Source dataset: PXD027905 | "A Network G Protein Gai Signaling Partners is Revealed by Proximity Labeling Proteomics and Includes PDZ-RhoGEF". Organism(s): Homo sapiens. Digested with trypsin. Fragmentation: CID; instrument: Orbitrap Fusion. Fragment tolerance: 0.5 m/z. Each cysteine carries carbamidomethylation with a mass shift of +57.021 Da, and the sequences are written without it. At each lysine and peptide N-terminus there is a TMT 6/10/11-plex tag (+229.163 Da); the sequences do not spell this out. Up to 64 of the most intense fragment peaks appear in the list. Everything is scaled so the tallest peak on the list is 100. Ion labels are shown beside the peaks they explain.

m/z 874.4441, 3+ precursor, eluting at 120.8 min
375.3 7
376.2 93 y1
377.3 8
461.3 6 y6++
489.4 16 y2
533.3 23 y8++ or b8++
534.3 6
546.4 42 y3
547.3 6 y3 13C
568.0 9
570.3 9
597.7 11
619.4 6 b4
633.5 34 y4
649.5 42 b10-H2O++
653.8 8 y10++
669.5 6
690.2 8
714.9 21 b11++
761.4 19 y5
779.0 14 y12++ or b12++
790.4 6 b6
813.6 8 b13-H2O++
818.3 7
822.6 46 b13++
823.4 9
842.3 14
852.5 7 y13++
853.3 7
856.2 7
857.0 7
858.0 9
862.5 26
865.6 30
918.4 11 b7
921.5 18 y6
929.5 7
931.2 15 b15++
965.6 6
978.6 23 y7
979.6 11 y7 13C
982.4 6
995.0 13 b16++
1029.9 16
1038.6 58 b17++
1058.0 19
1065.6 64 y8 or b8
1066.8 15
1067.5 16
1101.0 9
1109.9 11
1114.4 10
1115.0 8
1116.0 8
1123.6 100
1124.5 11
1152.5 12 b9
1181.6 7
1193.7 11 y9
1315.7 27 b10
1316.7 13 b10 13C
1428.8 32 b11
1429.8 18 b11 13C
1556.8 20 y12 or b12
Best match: FGGQGNQFSYIQSGCQSGIK, confident, 99%
Modified residues: only the fixed ones
Elemental formula: C109[13C]8H179N29[15N]2O35S
Calculated mass: 2620.3110 Da
Organism: Homo sapiens
Residues whose order the peaks leave open: F1-Q4, G5-N6, F8-S9, Q12-S13